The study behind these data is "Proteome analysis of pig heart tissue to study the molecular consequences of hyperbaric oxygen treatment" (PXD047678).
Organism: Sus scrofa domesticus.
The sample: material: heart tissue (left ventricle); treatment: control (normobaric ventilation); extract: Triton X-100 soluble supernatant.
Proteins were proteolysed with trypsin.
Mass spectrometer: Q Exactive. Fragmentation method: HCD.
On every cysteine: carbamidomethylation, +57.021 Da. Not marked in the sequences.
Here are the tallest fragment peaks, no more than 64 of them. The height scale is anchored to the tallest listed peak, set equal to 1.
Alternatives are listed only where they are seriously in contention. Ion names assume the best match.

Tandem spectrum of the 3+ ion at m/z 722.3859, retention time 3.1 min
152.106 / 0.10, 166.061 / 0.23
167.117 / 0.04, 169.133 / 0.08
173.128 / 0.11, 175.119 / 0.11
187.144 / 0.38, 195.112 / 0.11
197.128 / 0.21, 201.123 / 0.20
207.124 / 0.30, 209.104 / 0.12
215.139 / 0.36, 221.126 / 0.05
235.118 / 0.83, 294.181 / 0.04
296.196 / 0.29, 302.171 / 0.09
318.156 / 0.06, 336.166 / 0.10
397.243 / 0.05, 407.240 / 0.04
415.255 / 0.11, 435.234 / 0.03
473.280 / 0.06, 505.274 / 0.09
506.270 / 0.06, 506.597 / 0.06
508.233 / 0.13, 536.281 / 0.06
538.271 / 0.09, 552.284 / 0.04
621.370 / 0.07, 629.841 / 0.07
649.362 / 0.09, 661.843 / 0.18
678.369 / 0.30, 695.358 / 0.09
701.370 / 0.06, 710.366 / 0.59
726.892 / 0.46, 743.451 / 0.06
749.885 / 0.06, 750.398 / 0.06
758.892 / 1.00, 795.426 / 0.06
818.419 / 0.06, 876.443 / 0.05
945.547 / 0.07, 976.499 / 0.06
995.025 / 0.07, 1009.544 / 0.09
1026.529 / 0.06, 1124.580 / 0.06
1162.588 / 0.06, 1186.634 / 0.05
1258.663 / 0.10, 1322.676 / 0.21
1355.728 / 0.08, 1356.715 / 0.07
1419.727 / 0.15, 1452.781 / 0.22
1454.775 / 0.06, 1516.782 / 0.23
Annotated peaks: y2 (294.181) | y4 (538.271) | y8 (1009.544) | y8 2+ (505.274) | y9 (1124.580) | y11 (1322.676) | y11 2+ (661.843) | y12 (1419.727) | y12 2+ (710.366) | y13 (1516.782) | y13 2+ (758.892) | y18 2+ (1026.529) | b2 (215.139) | b4 (415.255) | b6 (649.362) | y6-CH4SO (743.451) | y8-CH4SO (945.547) | y8-CH4SO 2+ (473.280) | y11-CH4SO 2+ (629.841) | y12-CH4SO (1355.728) | y12-CH4SO 2+ (678.369) | y12-H2O 2+ (701.370) | y13-CH4SO (1452.781) | y13-CH4SO 2+ (726.892) | y13-H2O 2+ (749.885) | y14-H2O 2+ (818.419) | b2-H2O (197.128) | b3-H2O (296.196) | b4-H2O (397.243) | a2 (187.144) | a6 (621.370) | int PP-CO (167.117) | int TV-CO (173.128) | int PP (195.112) | int TV (201.123) | int PH-CO (207.124) | int PH (235.118) | int TVT (302.171) | int TPH-H2O (318.156) | int TPH (336.166) | int VTPH (435.234)
Leading candidate: LTVTPHPPPTDTTLRPM(ox)FK
Certainty: 99%
Other possibilities: -
Theoretical neutral mass: 2164.1351 Da; Error: +0.4 ppm; Neutral mass: 2164.136 Da; Stretches of unproven order: V3-T4, P5-H6, P9-T10, T12-R15, P16-M17, F18-K19